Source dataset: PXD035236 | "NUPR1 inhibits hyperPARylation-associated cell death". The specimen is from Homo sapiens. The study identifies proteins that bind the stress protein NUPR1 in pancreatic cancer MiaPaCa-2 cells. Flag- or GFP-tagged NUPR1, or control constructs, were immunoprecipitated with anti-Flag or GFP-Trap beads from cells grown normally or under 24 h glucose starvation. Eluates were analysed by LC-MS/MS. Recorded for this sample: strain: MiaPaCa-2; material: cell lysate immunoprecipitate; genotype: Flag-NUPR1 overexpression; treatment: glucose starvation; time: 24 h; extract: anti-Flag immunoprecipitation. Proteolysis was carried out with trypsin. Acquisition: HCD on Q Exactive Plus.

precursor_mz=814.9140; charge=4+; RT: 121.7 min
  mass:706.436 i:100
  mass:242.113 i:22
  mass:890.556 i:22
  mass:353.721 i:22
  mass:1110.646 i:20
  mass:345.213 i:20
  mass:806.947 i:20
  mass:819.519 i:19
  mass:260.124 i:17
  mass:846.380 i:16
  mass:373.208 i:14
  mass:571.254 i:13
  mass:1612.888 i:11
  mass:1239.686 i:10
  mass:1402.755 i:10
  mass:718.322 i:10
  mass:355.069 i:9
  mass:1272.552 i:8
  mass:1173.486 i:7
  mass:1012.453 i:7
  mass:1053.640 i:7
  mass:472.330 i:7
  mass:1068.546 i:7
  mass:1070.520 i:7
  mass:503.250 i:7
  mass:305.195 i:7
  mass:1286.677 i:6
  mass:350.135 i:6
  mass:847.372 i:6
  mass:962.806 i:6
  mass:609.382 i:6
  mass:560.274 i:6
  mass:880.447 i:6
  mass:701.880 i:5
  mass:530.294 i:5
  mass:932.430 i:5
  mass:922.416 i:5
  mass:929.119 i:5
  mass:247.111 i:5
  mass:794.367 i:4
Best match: TTGIVM(ox)D(cam)SGDGVTHTVPIYEGYALPHAILR (doubtful, 10%); TTGIVM(ox)DSGDGVTH(cam)TVPIYEGYALPHAILR (doubtful, 10%); TTGIVM(ox)DSGD(cam)GVTHTVPIYEGYALPHAILR (doubtful, 10%)
These differ only in where the modification sits.
Fragment matches (best match):
- 472.330: y4
- 609.382: y5
- 305.195: y5^2
- 706.436: y6
- 353.721: y6^2
- 819.519: y7
- 890.556: y8
- 1110.646: y10
- 1239.686: y11
- 1402.755: y12
- 701.880: y12^2
- 1612.888: y14
- 806.947: y14^2
- 260.124: b3
- 373.208: b4
- 929.119: b26^3
- 345.213: y6-NH3^2
- 242.113: b3-H2O
- 247.111: int. VM(ox)
- 350.135: int. YEG
- 503.250: int. PIYE
- 560.274: int. PIYEG